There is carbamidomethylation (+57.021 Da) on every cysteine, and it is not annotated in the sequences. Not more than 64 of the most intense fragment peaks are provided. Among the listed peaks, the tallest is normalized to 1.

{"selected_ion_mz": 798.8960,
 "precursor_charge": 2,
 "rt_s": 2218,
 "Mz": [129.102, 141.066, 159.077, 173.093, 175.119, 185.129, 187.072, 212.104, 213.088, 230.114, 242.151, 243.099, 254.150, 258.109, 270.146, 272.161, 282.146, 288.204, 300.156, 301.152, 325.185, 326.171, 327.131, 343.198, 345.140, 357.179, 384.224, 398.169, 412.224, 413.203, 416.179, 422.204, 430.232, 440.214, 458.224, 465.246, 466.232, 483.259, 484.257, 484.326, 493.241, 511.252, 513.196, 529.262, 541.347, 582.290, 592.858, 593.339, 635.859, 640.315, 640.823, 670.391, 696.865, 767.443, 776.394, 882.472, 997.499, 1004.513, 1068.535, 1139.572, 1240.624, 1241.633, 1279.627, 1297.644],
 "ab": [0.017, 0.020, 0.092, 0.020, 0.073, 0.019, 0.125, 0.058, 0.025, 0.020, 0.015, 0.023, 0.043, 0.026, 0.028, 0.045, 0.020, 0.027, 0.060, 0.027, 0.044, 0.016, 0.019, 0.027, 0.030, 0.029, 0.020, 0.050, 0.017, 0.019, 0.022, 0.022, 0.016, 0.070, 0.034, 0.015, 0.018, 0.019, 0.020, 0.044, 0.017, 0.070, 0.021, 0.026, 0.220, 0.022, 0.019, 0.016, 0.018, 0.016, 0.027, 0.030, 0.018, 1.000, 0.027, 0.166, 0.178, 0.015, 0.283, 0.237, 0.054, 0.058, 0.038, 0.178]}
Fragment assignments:
- 175.119: y1 +R
- 288.204: y2 +I
- 484.326: y4 +PV
- 541.347: y5 +G
- 670.391: y6 +E
- 767.443: y7 +P
- 882.472: y8 +D
- 997.499: y9 +D
- 1068.535: y10 +A
- 1139.572: y11 +A
- 1240.624: y12 +T
- 1297.644: y13 +G
- 187.072: b2 +DA
- 300.156: b3 +L
- 357.179: b4 +G
- 458.224: b5 +T
- 529.262: b6 +A
- 1279.627: y13-H2O
- 640.315: y13-H2O²⁺
- 696.865: y14-H2O²⁺
- 282.146: b3-H2O
- 440.214: b5-H2O
- 511.252: b6-H2O
- 582.290: b7-H2O
- 159.077: a2
- 272.161: a3
- 430.232: a5
- 173.093: internal TA
- 185.129: internal AL
- 212.104: internal GTA-H2O
- 213.088: internal DP
- 230.114: internal GTA
- 242.151: internal ALG
- 254.150: internal GPV
- 258.109: internal AAD
- 301.152: internal GTAA
- 343.198: internal ALGT
- 1241.633: y12 isotope
Proposed sequence: DALGTAADDPEGPVIR
Probability: 99%
Could also be: none
Modified residues: none | Formula: C67H109N19O26 | Monoisotopic mass: 1595.7791 Da | Mass error: -1.0 ppm | Explained intensity: 86% | Source protein: Delta-aminolevulinic acid dehydratase (FUG_LOCUS35223, A0A2H3FJM3) | Protein positions: 145-160

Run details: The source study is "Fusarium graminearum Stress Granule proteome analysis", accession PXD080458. The sample originates from Fusarium graminearum. Recorded for this sample: extract: stress granule-enriched fraction. Proteins were subjected to digestion with trypsin. Instrument = Q Exactive.